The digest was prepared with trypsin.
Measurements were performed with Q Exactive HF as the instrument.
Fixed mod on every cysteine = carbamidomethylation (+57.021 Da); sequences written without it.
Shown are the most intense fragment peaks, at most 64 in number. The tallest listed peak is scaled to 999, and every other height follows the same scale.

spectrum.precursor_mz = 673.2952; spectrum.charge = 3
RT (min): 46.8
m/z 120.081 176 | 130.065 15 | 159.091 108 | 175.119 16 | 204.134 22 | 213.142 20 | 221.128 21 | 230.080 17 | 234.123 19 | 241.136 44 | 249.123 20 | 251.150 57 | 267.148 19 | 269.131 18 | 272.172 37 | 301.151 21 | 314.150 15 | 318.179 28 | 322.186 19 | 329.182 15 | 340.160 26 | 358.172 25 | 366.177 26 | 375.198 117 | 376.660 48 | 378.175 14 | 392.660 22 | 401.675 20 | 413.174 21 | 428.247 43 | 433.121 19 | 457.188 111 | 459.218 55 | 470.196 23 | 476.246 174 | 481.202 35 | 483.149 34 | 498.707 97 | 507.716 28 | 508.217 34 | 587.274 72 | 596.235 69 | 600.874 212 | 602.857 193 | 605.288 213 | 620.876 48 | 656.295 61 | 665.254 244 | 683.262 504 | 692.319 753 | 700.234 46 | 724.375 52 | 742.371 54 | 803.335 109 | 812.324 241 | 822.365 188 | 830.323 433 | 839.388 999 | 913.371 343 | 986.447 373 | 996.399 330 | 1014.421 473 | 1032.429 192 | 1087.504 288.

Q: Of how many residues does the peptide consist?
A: Length: 18 residues.

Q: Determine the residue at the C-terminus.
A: It is lysine (K).

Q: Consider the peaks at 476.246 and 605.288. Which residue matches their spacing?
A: Gap: 129.042 | Match: glutamate (E) | Residue mass: 129.043

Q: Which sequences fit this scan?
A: IHDDDSFTTFFSETGNGK
Probability: 0.99

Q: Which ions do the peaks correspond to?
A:
ion	m/z
y2	204.134
y3	318.179
y4	375.198
y5	476.246
y6	605.288
y7	692.319
y8	839.388
y9	986.447
y10	1087.504
b2	251.150
b3	366.177
b4	481.202
b5	596.235
b6	683.262
b7	830.323
b9	1032.429
y3-NH3	301.151
y4-NH3	358.172
y5-NH3	459.218
y6-H2O	587.274
y8-NH3	822.365
b6-H2O	665.254
b7-H2O	812.324
b8-H2O	913.371
b8-H2O++	457.188
b9-H2O	1014.421
b9-H2O++	507.716
FT-CO internal	221.128
FT internal	249.123
DDDS internal	433.121
HDDD internal	483.149
imm F	120.081
b9-H2O++ isotope	508.217

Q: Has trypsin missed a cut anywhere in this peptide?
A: The peptide contains none.

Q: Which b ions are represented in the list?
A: b2, b3, b4, b5, b6, b7 and b9.

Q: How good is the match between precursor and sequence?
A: The mass error is -3.1 ppm, as the calculated m/z is 673.2973.